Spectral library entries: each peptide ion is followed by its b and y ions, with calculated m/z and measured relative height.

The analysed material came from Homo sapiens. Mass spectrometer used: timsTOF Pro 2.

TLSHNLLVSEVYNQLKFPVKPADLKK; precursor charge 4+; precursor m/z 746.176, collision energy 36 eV
388.292	57.1 <y3>
390.224	99.4 <b7^2>
439.230	57.1 <b4>
483.274	39.9 <b9^2>
503.319	41.7 <y4>
547.796	35.7 <b10^2>
553.273	41.1 <b5>
635.898	72.0 <y11^2>
666.357	64.3 <b6>
671.409	89.9 <y6>
692.440	54.8 <y12^2>
735.883	42.3 <b13^2>
756.469	44.0 <y13^2>
779.441	48.8 <b7>
799.504	25.6 <y7>
799.912	73.2 <b14^2>
813.490	81.5 <y14^2>
878.509	43.5 <b8>
895.022	67.3 <y15^2>
898.572	20.2 <y8>
944.556	38.7 <y16^2>
994.036	82.7 <b17^2>
995.625	38.1 <y9>
1052.594	100.0 <y18^2>
1094.584	60.1 <b10>
1102.128	66.7 <y19^2>
1142.693	28.6 <y10>
1158.670	50.0 <y20^2>
1193.652	13.1 <b11>
1383.872	21.4 <y12>

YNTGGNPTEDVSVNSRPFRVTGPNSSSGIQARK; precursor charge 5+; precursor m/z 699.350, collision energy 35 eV
278.114	55.1 <b2>
374.251	54.5 <y3>
379.161	61.4 <b3>
380.227	100.0 <y7^2>
493.204	43.2 <b5>
502.310	63.1 <y4>
607.247	22.2 <b6>
615.394	34.1 <y5>
672.415	80.1 <y6>
701.376	88.6 <y14^2>
759.447	36.9 <y7>
846.479	37.5 <y8>
933.511	51.1 <y9>
979.538	46.6 <y18^2>
1280.612	29.0 <b24^2>

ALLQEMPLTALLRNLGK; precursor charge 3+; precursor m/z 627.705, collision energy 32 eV
298.213	37.0 <b3>
426.271	28.5 <b4>
431.261	19.4 <y4>
493.311	50.0 <y9^2>
549.853	15.4 <y10^2>
555.314	14.9 <b5>
587.362	10.4 <y5>
598.380	52.4 <y11^2>
663.900	63.3 <y12^2>
686.354	22.3 <b6>
700.446	8.0 <y6>
728.421	100.0 <y13^2>
783.407	39.6 <b7>
792.451	54.2 <y14^2>
813.531	21.8 <y7>
848.993	48.9 <y15^2>
884.568	26.6 <y8>
896.491	19.4 <b8>
985.615	35.6 <y9>
1098.699	12.5 <y10>
1195.752	29.8 <y11>
1326.793	16.0 <y12>
1455.835	21.3 <y13>

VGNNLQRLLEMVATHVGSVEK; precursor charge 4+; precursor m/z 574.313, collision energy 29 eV
378.206	67.2 <y7^2>
391.717	26.3 <b7^2>
464.248	23.7 <y9^2>
513.783	61.3 <y10^2>
519.277	27.4 <y5>
569.322	81.2 <b10^2>
579.303	14.0 <y11^2>
618.346	77.4 <y6>
626.326	48.9 <b6>
643.824	48.4 <y12^2>
700.366	58.1 <y13^2>
755.405	18.3 <y7>
756.908	50.0 <y14^2>
782.427	100.0 <b7>
838.949	47.9 <b15^2>
856.452	28.5 <y8>
895.511	36.5 <b8>
927.489	91.9 <y9>
955.530	53.2 <y17^2>
1008.595	42.5 <b9>
1012.552	53.2 <y18^2>
1157.598	26.3 <y11>
1286.641	12.9 <y12>

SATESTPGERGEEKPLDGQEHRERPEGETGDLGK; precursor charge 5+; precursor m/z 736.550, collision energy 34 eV
260.124	48.4 <b3>
317.218	30.4 <y3>
389.167	34.8 <b4>
476.199	34.0 <b5>
577.246	40.4 <b6>
666.289	50.8 <b13^2>
719.357	48.0 <y7>
776.378	100.0 <y8>
855.414	70.8 <y15^2>
947.954	42.8 <y17^2>
1002.474	31.6 <y10>
1110.536	40.8 <y20^2>

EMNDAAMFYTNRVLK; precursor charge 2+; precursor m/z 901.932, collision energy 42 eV
260.197	100.0 <y2>
490.160	86.0 <b4>
561.197	48.2 <b5>
629.409	47.6 <y5>
730.457	50.3 <y6>
893.520	96.5 <y7>
910.343	32.2 <b8>
1040.589	37.1 <y8>
1171.629	83.2 <y9>
1242.666	51.8 <y10>
1313.703	37.1 <y11>
1444.598	35.7 <b12>

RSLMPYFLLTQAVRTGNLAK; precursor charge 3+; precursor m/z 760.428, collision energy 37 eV
218.150	30.1 <y2>
293.163	41.7 <b5^2>
331.234	45.1 <y3>
357.224	37.6 <b3>
374.694	38.0 <b6^2>
380.227	32.3 <y7^2>
429.761	51.5 <y8^2>
445.277	29.0 <y4>
448.228	47.4 <b7^2>
488.265	31.6 <b4>
502.298	33.8 <y5>
504.770	31.6 <b8^2>
529.309	100.0 <y10^2>
561.312	63.5 <b9^2>
579.833	71.4 <y11^2>
603.346	47.4 <y6>
611.836	13.9 <b10^2>
636.375	59.4 <y12^2>
675.866	50.0 <b11^2>
692.917	30.8 <y13^2>
711.384	37.6 <b12^2>
748.381	80.5 <b6>
759.447	47.8 <y7>
760.918	15.8 <b13^2>
766.451	34.6 <y14^2>
838.969	30.8 <b14^2>
847.983	41.4 <y15^2>
858.516	18.8 <y8>
889.493	28.6 <b15^2>
895.449	66.9 <b7>
896.509	7.5 <y16^2>
929.553	56.0 <y9>
975.025	63.1 <b17^2>
1008.534	39.8 <b8>
1018.572	41.0 <y18^2>
1031.567	56.0 <b18^2>
1057.611	39.1 <y10>
1062.088	41.7 <y19^2>
1067.085	68.4 <b19^2>
1121.618	23.3 <b9>
1158.659	38.0 <y11>
1222.665	10.9 <b10>
1271.743	38.4 <y12>
1350.724	32.3 <b11>
1384.827	24.4 <y13>

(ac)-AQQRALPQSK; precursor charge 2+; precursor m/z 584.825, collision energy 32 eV
234.145	27.6 <y2>
362.203	27.3 <y3>
370.172	27.3 <b3>
459.256	100.0 <y4>
526.273	32.1 <b4>
572.340	73.6 <y5>
597.310	12.3 <b5>
710.394	63.4 <b6>
799.478	8.4 <y7>
807.447	36.6 <b7>
927.537	24.0 <y8>
935.506	36.0 <b8>
1022.538	9.6 <b9>
1055.596	15.3 <y9>